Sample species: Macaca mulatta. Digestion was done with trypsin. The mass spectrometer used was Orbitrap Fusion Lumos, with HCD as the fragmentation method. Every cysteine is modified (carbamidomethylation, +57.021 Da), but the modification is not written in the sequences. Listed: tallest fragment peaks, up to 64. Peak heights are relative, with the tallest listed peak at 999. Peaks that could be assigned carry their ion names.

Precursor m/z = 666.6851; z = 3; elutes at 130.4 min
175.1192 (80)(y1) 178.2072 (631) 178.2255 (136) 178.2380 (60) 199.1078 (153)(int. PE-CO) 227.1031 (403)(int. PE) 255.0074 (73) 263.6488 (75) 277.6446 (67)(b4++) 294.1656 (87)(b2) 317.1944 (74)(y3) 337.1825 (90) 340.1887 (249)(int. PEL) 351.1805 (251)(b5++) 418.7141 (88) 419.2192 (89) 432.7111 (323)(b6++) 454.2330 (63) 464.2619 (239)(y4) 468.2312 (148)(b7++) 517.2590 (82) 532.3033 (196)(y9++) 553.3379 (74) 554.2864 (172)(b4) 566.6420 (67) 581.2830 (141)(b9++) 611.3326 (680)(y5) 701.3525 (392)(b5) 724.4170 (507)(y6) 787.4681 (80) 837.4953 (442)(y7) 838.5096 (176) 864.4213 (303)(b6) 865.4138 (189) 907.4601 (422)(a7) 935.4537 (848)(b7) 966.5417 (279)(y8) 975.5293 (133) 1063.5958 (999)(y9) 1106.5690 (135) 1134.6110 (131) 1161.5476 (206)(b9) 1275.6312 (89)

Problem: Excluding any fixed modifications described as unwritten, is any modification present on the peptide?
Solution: None to report.

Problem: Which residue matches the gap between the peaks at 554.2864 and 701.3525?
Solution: gap=147.0661; residue=phenylalanine (F); residue mass=147.0684

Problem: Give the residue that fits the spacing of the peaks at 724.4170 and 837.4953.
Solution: Observed difference: 113.0783. Matching residue: leucine or isoleucine (L/I). Residue mass: 113.0841.

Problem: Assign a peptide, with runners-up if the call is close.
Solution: RHPYFYAPELLFFAAR
Est. probability: 99%

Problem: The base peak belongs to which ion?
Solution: m/z 1063.5958 is due to y9, that is, the last 9 residues (PELLFFAAR), charge 1+.

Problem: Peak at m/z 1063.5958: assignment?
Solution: m/z 1063.5958 is assigned as y9, that is, the last 9 residues (PELLFFAAR), charge 1+.